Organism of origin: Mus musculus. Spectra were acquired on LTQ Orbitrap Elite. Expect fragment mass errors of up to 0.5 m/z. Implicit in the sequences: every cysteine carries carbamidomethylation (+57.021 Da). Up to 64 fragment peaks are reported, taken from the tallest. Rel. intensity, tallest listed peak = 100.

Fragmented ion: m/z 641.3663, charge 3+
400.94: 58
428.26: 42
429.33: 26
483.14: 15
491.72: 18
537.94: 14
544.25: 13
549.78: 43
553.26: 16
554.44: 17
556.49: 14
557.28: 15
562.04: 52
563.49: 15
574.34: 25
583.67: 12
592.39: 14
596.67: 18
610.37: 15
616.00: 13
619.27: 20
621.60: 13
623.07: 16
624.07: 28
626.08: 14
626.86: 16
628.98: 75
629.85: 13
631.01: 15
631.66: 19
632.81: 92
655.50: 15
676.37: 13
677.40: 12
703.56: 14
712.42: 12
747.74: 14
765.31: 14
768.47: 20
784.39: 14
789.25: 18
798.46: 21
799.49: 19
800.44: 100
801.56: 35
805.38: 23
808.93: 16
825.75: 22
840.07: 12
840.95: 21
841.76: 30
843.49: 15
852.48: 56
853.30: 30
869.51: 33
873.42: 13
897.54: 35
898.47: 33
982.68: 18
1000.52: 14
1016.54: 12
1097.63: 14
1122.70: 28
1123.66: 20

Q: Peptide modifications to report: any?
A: Negative.

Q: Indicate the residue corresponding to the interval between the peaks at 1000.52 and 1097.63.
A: The spacing comes out at 97.11. That corresponds to proline (P), residue mass 97.05.

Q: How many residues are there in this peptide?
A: 17 residues.

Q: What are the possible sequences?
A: KIIIKNDPSLPEPACVK, very strong, 99%

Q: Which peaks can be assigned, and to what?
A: 574.34 is y5, 703.56 is y6, 800.44 is y7, 400.94 is y7^2+, 1000.52 is y9, 1097.63 is y10, 549.78 is y10^2+, 784.39 is y14^2+, 840.95 is y15^2+, 897.54 is y16^2+, 596.67 is b5, 825.75 is b7, 1122.70 is b10, 562.04 is b10^2+, 610.37 is b11^2+, 557.28 is y5-NH3, 801.56 is y7 13C, 1123.66 is b10 13C

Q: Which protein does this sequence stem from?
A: Asparagine--tRNA ligase, cytoplasmic (Nars1, Q8BP47), residues 111 to 127.